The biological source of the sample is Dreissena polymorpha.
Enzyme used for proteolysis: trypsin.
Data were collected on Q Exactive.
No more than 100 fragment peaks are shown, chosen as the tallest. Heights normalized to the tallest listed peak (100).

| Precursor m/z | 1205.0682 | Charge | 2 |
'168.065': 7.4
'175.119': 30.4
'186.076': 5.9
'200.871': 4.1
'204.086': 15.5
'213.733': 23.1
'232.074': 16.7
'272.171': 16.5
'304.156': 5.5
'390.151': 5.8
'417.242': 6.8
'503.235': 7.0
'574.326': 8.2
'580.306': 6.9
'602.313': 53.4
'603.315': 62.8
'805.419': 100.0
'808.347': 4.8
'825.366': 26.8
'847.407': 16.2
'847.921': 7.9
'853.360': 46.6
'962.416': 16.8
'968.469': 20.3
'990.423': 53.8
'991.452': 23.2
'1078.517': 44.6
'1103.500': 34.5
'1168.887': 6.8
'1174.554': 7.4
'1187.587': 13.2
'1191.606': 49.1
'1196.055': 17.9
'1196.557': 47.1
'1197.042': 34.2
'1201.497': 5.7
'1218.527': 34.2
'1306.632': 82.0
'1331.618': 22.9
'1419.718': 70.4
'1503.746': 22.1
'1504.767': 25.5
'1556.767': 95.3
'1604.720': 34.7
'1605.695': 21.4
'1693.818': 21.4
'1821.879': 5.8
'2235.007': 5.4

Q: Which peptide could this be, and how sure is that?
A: AC[+57.0215]IENGAHHIDISGEPQYLER
Estimated probability: 99%
Competing matches: -

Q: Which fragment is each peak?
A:
m/z 175.119: y1
m/z 232.074: b2
m/z 304.156: y2
m/z 417.242: y3
m/z 503.235: internal HHID
m/z 580.306: y4
m/z 805.419: y6
m/z 825.366: a8
m/z 847.407: y14++
m/z 853.360: b8
m/z 968.469: y17++
m/z 990.423: b9
m/z 1078.517: y9
m/z 1103.500: b10
m/z 1174.554: y10-NH3
m/z 1191.606: y10
m/z 1196.055: precursor-H2O++
m/z 1196.557: precursor-NH3++
m/z 1201.497: b11-NH3
m/z 1218.527: b11
m/z 1306.632: y11
m/z 1331.618: b12
m/z 1419.718: y12
m/z 1556.767: y13
m/z 1604.720: b15
m/z 1693.818: y14
m/z 1821.879: y16
m/z 2235.007: b20

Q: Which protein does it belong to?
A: Saccharopine dehydrogenase NADP binding domain-containing protein (DPMN_088343, A0A9D4KTX7), residues 105 to 125.

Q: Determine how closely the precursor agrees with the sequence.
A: Calculated m/z: 1205.0662; error: +1.6 ppm.

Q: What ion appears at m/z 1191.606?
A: m/z 1191.606 is y10: the last 10 residues (ISGEPQYLER), charge 1+.